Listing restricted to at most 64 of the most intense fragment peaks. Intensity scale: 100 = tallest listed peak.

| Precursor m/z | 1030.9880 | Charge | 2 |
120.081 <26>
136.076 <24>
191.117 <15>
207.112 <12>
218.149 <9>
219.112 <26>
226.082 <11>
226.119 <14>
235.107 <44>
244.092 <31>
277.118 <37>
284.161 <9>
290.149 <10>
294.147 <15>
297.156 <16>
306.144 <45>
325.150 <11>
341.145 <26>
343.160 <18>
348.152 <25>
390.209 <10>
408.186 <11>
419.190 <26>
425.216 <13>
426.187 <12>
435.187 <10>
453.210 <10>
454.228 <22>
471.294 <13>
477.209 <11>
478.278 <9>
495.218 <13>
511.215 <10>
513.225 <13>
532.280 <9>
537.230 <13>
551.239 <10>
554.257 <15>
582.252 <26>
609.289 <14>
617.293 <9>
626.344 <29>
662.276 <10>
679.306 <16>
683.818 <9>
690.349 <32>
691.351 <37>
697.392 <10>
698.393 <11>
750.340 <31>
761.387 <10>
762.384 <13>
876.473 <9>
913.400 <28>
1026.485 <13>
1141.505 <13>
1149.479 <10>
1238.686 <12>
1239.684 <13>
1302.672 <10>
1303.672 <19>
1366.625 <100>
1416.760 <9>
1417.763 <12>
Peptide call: YAAFEIPQDIYAQW[+31.9898]DAK (confidence 0.90)
PTMs: dioxidation on W14
Calculated monoisotopic mass: 2059.9527 Da
Error: +4.2 ppm
Bond coverage: 12 of 16
Neutral mass: 2059.961 Da
Assigned peaks:
* 218.149 = y2 +AK
* 551.239 = y4 +W[+31.9898]D
* 679.306 = y5 +Q
* 750.340 = y6 +A
* 913.400 = y7 +Y
* 1026.485 = y8 +I
* 1141.505 = y9 +D
* 1366.625 = y11 +PQ
* 683.818 = y11^2
* 235.107 = b2 +YA
* 306.144 = b3 +A
* 453.210 = b4 +F
* 582.252 = b5 +E
* 662.276 = y5-17
* 207.112 = a2
* 425.216 = a4
* 554.257 = a5
* 290.149 = AAF internal
* 341.145 = PQD internal
* 348.152 = AFE internal
* 419.190 = AAFE internal
* 454.228 = IPQD internal
* 617.293 = PQDIY internal
* 120.081 = imm. F
* 136.076 = imm. Y

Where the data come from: Proteins were digested with trypsin. Instrument used: Q Exactive. Fragmentation used: HCD.